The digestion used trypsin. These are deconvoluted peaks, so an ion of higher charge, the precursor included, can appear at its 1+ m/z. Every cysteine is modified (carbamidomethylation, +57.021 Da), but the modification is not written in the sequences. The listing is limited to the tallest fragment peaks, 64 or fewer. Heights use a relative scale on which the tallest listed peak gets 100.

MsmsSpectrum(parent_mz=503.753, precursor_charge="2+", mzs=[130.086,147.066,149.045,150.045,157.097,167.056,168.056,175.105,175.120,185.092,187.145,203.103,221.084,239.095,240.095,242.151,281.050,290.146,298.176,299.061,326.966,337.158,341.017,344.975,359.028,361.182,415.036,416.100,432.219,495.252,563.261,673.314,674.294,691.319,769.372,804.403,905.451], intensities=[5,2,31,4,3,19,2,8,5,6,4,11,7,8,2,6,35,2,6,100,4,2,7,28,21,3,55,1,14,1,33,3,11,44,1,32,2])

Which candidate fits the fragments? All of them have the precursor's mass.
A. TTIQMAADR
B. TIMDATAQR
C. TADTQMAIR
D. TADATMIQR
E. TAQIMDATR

Option A. Matched fragment ions of the b and y series: 9 for A, 2 for B, 2 for C, 2 for D and 2 for E.

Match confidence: 0.99
Assigned peaks: 691.319 = y6, 563.261 = y5, 804.403 = y7, 432.219 = y4, 674.294 = y6-NH3, 203.103 = b2, 298.176 = b3-H2O, 185.092 = b2-H2O, 175.120 = y1, 361.182 = y3, 673.314 = y6-H2O, 905.451 = y8, 337.158 = y6-H2O++, 290.146 = y2